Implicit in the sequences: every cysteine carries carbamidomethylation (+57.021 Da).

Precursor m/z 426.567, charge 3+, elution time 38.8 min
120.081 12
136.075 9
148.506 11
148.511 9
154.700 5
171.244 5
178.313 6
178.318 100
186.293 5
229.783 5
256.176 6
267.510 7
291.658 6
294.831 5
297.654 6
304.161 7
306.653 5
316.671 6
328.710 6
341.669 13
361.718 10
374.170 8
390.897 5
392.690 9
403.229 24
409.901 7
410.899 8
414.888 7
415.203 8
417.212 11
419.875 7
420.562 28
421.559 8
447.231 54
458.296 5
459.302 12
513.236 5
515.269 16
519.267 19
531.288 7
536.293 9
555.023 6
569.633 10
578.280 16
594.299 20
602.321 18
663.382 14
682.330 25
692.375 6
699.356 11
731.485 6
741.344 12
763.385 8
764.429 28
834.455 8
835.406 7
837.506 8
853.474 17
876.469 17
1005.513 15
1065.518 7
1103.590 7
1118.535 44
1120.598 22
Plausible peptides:
1) QKELFTNLER 99%
Molecular formula: C56H92N16O18; Theoretical neutral mass: 1276.6776 Da; Intensity explained: 25%; Backbone bonds with an ion: 7 of 9; Order not fixed by the main ion series: Q1-K2, N7-L8
Marked peaks: y2 +ER 304.161 | y4 +NL 531.288 | y5(2+) +T 316.671 | z4 515.269 | z6 +FT 763.385 | z7 +L 876.469 | z8 +E 1005.513 | c3 +QKE 403.229 | c5 +LF 663.382 | c6 +T 764.429 | c9 +NLE 1120.598 | b2-H2O(2+) 120.081 | parent-H2O(3+) 420.562
Probably mixed in: HGIPNYFGSQR (3+, m/z 425.88): y4 447.231 | b5 519.267 | y5 594.299 | b6 682.330

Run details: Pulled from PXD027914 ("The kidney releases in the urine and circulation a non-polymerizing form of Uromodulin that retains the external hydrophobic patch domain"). Sample conditions: organism: Homo sapiens; method: Orbitrap Fusion Lumos, trypsin digest, EThcD. The protein sample was treated with trypsin for digestion. Fragmentation = EThcD.